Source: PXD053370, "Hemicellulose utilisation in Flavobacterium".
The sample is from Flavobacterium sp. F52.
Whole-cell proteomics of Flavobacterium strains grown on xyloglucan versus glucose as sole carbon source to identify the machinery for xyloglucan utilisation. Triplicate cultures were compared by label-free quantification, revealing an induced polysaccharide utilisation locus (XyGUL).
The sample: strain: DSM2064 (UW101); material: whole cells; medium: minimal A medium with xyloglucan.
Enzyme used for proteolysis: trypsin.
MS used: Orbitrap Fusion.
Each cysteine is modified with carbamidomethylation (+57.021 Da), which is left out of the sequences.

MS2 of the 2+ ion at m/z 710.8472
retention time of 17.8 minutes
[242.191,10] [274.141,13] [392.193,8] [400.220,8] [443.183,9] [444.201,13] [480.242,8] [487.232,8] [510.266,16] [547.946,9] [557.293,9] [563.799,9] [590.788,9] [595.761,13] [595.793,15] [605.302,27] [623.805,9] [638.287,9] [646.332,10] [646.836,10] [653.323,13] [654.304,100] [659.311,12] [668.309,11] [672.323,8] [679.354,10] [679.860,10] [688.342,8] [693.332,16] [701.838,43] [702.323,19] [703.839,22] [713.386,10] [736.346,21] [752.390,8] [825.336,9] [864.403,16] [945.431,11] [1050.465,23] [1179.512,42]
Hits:
  LKEGEQMEVMAR (confidence 0.99)
Modifications: none
Precursor mass error: -3.6 ppm
Bonds covered: 7 of 11
Order taken from the database: G4-E5, V9-R12
Fragment ions:
- 605.302: y5
- 736.346: y6 +M
- 864.403: y7 +Q
- 1050.465: y9 +GE
- 1179.512: y10 +E
- 654.304: y11^2 +K
- 557.293: b5
- 945.431: b8 +QME
- 701.838: precursor-18^2
- 702.323: precursor-17^2